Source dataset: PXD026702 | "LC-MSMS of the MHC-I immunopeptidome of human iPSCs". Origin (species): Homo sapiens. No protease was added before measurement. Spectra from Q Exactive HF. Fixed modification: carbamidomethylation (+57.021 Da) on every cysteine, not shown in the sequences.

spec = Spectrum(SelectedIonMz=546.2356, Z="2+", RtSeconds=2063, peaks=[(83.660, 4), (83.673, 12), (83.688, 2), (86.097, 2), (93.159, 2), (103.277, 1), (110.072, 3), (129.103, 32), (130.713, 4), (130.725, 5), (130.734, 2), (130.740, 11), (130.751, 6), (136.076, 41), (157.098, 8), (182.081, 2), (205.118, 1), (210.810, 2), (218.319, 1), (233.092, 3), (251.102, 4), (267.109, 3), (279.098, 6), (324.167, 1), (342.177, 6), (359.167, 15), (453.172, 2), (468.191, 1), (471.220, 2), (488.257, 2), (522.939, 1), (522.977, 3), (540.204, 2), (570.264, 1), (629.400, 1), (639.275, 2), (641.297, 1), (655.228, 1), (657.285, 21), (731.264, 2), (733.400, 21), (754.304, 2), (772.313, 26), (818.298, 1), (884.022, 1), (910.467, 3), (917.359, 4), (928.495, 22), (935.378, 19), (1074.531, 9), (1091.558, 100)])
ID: GVYDGEEHSV (confidence 0.99)
Modified residues: none
Calculated monoisotopic mass: 1090.4567 Da
Mass error: -0.1 ppm
Matched intensity: 40%
Precursor neutral mass: 1090.457 Da
Fragment matches:
y2: 205.118
y3: 342.177
y4: 471.220
y6: 657.285
y7: 772.313
y8: 935.378
y8++: 468.191
b2: 157.098
y3-H2O: 324.167
y6-H2O: 639.275
y7-H2O: 754.304
y8-H2O: 917.359
a2: 129.103
GEEH internal: 453.172
imm H: 110.072
imm Y: 136.076